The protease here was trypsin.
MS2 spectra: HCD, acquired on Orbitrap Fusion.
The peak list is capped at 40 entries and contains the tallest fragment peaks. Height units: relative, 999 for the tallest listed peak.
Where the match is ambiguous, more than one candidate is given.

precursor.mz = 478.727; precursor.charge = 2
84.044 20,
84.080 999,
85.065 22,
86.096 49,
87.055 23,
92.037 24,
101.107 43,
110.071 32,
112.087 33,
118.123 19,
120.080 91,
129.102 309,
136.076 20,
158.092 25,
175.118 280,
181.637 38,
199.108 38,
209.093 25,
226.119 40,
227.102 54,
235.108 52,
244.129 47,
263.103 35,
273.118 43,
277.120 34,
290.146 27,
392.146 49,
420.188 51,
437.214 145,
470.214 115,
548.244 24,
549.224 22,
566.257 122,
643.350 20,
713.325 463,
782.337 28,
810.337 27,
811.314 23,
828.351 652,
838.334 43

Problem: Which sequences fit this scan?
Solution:
* KDFEFDR - 99%

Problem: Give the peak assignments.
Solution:
175.12: y1
290.15: y2
437.21: y3
566.26: y4
713.33: y5
828.35: y6
244.13: b2
782.34: b6
158.09: y1-NH3
273.12: y2-NH3
420.19: y3-NH3
548.24: y4-H2O
549.22: y4-NH3
810.34: y6-H2O
226.12: b2-H2O
227.10: b2-NH3
101.11: a1
470.21: p-NH3^2+
235.11: internal DF-CO
263.10: internal DF
277.12: internal FE
392.15: internal DFE
84.04: Imm-E-H2O
84.08: Imm-K-NH3
112.09: Imm-R-NH3
120.08: Imm-F

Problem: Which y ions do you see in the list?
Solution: y1, y2, y3, y4, y5 and y6.

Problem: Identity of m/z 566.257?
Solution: m/z 566.257 is assigned as y4, that is, the last 4 residues (EFDR), charge 1+.

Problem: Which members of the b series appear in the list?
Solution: b2 and b6.